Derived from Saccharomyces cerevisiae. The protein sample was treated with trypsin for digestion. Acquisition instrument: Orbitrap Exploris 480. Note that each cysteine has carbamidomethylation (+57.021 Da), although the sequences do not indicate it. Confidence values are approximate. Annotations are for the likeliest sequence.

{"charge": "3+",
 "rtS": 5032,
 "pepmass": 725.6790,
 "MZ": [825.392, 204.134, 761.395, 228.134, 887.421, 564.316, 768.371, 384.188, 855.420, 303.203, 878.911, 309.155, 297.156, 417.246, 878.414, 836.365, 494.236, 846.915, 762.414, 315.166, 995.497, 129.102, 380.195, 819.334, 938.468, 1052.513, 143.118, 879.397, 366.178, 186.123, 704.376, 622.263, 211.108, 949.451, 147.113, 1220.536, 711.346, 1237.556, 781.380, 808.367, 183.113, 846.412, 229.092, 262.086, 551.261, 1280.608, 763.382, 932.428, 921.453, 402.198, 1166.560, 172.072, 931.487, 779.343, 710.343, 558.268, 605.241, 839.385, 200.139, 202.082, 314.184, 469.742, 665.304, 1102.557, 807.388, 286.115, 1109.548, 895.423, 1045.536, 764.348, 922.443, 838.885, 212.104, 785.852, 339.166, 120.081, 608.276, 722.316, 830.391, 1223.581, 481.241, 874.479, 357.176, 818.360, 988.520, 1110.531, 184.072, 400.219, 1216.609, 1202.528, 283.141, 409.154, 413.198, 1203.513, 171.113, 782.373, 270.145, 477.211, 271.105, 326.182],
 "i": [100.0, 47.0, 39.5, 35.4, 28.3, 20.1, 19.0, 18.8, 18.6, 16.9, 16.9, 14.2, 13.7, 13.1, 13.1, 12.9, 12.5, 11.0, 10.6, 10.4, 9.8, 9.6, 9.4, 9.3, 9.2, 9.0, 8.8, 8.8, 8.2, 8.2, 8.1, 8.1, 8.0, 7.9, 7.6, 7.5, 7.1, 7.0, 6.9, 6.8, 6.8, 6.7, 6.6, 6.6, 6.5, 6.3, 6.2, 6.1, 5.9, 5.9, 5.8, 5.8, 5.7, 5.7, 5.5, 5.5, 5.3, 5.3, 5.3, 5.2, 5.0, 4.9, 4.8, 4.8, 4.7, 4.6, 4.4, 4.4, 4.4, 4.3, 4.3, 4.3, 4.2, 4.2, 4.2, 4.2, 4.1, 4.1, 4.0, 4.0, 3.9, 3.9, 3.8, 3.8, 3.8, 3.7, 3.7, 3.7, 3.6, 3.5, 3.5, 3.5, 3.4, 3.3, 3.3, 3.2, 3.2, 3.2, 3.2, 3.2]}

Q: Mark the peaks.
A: y1 +K at 147.113, y2 +G at 204.134, y3 +V at 303.203, y4 +N at 417.246, y5 +F at 564.316, y6 +M[Oxidation] at 711.346, y7 +G at 768.371, y8 +G at 825.392, y8^2+ at 413.198, y9 +L at 938.468, y9^2+ at 469.742, y10 +G at 995.497, y11 +G at 1052.513, y12 +G at 1109.548, y13 +G at 1166.560, y14 +G at 1223.581, y15 +G at 1280.608, y19^2+ at 838.885, y20^2+ +P at 887.421, b2 +IN at 228.134, b3 +S at 315.166, b4 +S at 402.198, b7 +PPN at 710.343, b8 +A at 781.380, b9 +N at 895.423, b15 at 1237.556, y1-H2O at 129.102, y2-H2O at 186.123, y4-NH3 at 400.219, y7-CH4SO at 704.376, y8-CH4SO at 761.395, y8-NH3 at 808.367, y9-CH4SO at 874.479, y9-NH3 at 921.453, y11-CH4SO at 988.520, y12-CH4SO at 1045.536, y13-CH4SO at 1102.557, y15-CH4SO at 1216.609, y20-CH4SO^2+ at 855.420, y20-NH3^2+ at 878.911, b2-NH3 at 211.108, b3-H2O at 297.156, b4-H2O at 384.188, b5-H2O at 481.241, b8-NH3 at 764.348, b15-NH3 at 1220.536, a2 at 200.139, internal GL-CO at 143.118, internal GL at 171.113, internal NG at 172.072, internal NS-H2O at 184.072, internal NS at 202.082, internal PN at 212.104, internal NGG at 229.092, internal GGM[Oxidation] at 262.086, internal PNA at 283.141, internal NGGG at 286.115, internal PPN at 309.155, internal PPNA at 380.195, internal M[Oxidation]FN at 409.154, internal PPNAN at 494.236, imm(F) at 120.081, y19^2+ iso1 at 839.385

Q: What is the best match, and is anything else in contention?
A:
#1 INSSPPNANGGGGGGLGGM[Oxidation]FNVGK	almost certain

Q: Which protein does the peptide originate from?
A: Mitochondrial inner membrane m-AAA protease component YTA10 (AFG3, P39925), residues 248 to 271.